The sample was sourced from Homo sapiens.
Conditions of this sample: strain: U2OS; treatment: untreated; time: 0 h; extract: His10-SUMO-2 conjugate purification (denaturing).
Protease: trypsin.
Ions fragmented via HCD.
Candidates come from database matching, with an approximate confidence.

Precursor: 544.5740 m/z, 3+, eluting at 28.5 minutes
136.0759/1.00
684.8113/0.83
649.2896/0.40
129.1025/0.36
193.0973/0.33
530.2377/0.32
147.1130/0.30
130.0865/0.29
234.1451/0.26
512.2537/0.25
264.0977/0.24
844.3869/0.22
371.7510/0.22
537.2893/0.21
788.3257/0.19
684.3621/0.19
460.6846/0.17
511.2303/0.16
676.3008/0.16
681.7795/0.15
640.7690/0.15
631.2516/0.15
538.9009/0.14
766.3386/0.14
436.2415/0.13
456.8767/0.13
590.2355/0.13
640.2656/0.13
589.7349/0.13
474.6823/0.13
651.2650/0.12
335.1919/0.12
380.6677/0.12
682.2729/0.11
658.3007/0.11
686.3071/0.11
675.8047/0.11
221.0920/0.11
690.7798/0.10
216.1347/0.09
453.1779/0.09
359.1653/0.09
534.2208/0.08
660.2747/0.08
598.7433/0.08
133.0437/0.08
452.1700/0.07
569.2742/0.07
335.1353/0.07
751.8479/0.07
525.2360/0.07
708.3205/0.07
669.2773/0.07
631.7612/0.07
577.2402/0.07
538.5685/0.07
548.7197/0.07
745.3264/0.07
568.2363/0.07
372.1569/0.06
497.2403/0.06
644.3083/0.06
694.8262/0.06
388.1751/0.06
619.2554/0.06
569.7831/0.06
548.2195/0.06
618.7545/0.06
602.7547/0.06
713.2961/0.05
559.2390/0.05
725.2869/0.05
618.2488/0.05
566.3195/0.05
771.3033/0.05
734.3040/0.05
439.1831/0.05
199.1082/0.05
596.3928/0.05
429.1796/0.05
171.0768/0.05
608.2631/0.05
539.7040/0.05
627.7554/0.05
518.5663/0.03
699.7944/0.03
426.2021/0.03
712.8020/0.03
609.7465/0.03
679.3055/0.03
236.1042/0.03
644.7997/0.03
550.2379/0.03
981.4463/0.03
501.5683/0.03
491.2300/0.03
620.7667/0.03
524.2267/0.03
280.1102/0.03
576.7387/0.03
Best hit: [+43.0058]-GYAC[+57.0215]RHC[+57.0215]FTTTSK (confidence 99%)
PTMs: carbamylation on the N-terminus, carbamidomethylation on C4 and carbamidomethylation on C7; Monoisotopic mass: 1630.6980 Da; Taxon: Homo sapiens; Precursor neutral mass: 1630.700 Da
Interpreted peaks: 129.10: y1-H2O, 130.09: y1-NH3, 133.04: imm. C(cam), 136.08: imm. Y, 147.11: y1, 216.13: y2-H2O, 234.15: y2, 236.10: a2, 264.10: b2, 335.14: b3, 335.19: y3, 388.18: internal-AC[+57.0215]R, 436.24: y4, 456.88: y11+++, 474.68: b7++, 491.23: y8++, 511.23: y12+++, 525.24: internal-AC[+57.0215]RH, 537.29: y5, 538.57: prec-H2O+++, 538.90: prec-NH3+++, 539.70: b8-NH3++, 548.22: b8++, 548.72: b8++ isotope, 569.27: y9++, 589.73: b9-H2O++, 590.24: b9-NH3++, 598.74: b9++, 640.27: b10-H2O++, 640.77: b10-H2O++ isotope, 649.29: y10++, 651.27: b5, 675.80: y11-H2O++, 676.30: y11-NH3++, 684.36: y6, 684.81: y11++, 690.78: b11-H2O++, 699.79: b11++, 734.30: b12-H2O++, 766.34: y12++, 771.30: b6-NH3, 788.33: b6, 844.39: y7, 981.45: y8